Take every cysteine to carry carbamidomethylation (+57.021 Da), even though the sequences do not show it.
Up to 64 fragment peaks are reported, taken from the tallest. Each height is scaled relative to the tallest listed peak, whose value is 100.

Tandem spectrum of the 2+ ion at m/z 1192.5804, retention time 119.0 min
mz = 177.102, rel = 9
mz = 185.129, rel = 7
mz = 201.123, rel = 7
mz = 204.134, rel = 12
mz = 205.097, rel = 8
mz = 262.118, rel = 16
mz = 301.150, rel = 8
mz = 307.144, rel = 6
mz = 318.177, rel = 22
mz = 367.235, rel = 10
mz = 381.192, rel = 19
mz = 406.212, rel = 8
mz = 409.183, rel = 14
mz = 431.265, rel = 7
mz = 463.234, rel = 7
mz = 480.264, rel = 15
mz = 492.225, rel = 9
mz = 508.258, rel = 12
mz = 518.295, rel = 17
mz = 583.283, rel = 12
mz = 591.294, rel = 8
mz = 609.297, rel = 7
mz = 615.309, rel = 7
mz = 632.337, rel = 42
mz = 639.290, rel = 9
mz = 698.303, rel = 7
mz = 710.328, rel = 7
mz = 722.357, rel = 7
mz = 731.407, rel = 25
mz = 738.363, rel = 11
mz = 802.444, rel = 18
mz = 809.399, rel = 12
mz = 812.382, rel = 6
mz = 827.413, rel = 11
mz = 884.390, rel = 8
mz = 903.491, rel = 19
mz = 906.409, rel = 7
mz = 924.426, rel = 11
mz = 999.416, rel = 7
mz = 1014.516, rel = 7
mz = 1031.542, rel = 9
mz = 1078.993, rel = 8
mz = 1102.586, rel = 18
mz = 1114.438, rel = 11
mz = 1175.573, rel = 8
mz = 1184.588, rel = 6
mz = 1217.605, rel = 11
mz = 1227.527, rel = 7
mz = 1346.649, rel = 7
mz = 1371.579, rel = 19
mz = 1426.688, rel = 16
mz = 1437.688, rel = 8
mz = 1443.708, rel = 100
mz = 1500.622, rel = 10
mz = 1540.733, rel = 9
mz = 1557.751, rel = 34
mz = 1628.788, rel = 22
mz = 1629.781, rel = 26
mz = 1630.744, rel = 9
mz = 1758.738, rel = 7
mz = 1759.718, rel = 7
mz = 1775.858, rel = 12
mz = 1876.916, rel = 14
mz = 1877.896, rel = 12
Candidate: GFGFVTFANPEDAQTAVNSLNGK
Probability: 99%
Molecular formula: C106H158N28O35 | Monoisotopic mass: 2383.1444 Da | Precursor error: +0.8 ppm | Intensity explained: 74% | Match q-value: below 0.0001 | Observed mass: 2383.146 Da
Ion assignments: 177.102 a2 | 201.123 internal VT | 204.134 y2 | 205.097 b2 | 262.118 b3 | 301.150 y3-NH3 | 318.177 y3 | 381.192 a4 | 409.183 b4 | 431.265 y4 | 480.264 a5 | 508.258 b5 | 518.295 y5 | 591.294 b6-H2O | 609.297 b6 | 615.309 y6-NH3 | 632.337 y6 | 722.357 y14++ | 731.407 y7 | 738.363 b7-H2O | 802.444 y8 | 809.399 b8-H2O | 827.413 b8 | 903.491 y9 | 924.426 b9-NH3 | 1014.516 y10-NH3 | 1031.542 y10 | 1102.586 y11 | 1217.605 y12 | 1346.649 y13 | 1426.688 y14-NH3 | 1443.708 y14 | 1540.733 y15-NH3 | 1557.751 y15 | 1628.788 y16 | 1629.781 y16 M+1 | 1775.858 y17 | 1876.916 y18

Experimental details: Derived from Nematostella vectensis. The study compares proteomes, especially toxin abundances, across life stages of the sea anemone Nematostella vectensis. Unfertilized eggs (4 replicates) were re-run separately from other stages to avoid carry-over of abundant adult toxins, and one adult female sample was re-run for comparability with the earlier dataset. Cleavage enzyme: trypsin. For these measurements the instrument was Q Exactive and fragmentation was done by HCD.